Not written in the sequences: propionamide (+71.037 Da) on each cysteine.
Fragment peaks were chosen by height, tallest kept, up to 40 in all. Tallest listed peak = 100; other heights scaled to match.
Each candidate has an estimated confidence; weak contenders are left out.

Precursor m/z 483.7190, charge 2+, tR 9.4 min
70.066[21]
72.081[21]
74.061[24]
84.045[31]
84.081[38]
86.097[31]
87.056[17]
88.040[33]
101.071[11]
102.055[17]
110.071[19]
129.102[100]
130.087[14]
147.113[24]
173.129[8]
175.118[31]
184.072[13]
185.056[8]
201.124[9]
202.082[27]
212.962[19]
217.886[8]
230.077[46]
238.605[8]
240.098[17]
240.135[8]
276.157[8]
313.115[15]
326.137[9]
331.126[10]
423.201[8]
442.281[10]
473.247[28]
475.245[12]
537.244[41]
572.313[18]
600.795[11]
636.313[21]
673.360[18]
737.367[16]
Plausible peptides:
1. NDTVNTM[+15.9949]R	99%
Mods: oxidation on M7
Precursor mass error: -0.2 ppm
Matched intensity: 45%
Cleavages seen: 5 of 7
Protein's organism: Bos taurus
Peak identities: 175.118 is y1, 423.201 is y3, 537.244 is y4, 636.313 is y5, 737.367 is y6, 230.077 is b2, 331.126 is b3, 473.247 is y4-CH4SO, 572.313 is y5-CH4SO, 673.360 is y6-CH4SO, 313.115 is b3-H2O, 87.056 is a1, 202.082 is a2, 72.081 is imm V, 74.061 is imm T, 88.040 is imm D

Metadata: Sample origin: Bos taurus. Sample details: strain: German Holstein; material: kidney cortex and medulla; medium: total mixed ration, 15% crude protein. Digestion enzyme: trypsin. Mass spectrometer used: Q Exactive HF.